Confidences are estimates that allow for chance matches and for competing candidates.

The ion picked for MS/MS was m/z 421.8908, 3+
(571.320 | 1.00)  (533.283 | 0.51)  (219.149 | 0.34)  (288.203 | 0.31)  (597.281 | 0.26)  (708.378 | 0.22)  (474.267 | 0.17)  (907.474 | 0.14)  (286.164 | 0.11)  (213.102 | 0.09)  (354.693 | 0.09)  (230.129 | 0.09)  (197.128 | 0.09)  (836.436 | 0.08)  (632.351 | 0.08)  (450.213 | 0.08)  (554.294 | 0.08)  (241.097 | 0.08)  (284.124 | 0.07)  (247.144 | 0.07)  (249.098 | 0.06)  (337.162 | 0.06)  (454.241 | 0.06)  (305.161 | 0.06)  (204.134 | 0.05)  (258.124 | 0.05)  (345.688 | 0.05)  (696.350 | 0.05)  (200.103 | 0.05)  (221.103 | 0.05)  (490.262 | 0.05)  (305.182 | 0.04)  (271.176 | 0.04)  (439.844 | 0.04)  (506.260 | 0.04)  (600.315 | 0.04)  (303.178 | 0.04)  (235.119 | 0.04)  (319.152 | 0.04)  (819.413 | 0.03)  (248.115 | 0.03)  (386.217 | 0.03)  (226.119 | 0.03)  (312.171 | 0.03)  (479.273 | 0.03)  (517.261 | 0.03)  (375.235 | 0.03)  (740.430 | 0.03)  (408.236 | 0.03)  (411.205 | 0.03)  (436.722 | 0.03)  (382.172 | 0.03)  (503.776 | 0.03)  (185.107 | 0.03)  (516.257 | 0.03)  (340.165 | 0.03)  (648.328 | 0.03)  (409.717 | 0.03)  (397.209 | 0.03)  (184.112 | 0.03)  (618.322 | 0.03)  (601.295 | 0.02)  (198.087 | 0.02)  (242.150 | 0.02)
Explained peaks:
mz,ion
200.103,int AQ
230.129,a2
235.119,int HP
242.150,int AVA
258.124,b2
271.176,y2-NH3
284.124,int PGE
286.164,y5 2+
288.203,y2
337.162,int AQH
345.688,y6-H2O 2+
354.693,y6 2+
397.209,int PGEI
409.717,y7-H2O 2+
454.241,y8 2+
474.267,y4
503.776,y9 2+
554.294,y5-NH3
571.320,y5
708.378,y6
819.413,y7-NH3
836.436,y7
907.474,y8
Putative IDs:
1. WAVAQHPGEIR [very strong]
Molecular formula: C57H86N18O15
Precursor error: -1.1 ppm
Explained intensity: 51%
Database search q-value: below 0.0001
Protein's organism: Chlorobaculum tepidum

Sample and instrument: The sample was obtained from Chlorobaculum tepidum TLS. The sample: material: whole cell lysate; time: 40 hours post incubation. Enzyme used for proteolysis: trypsin. Method used for fragmentation: HCD.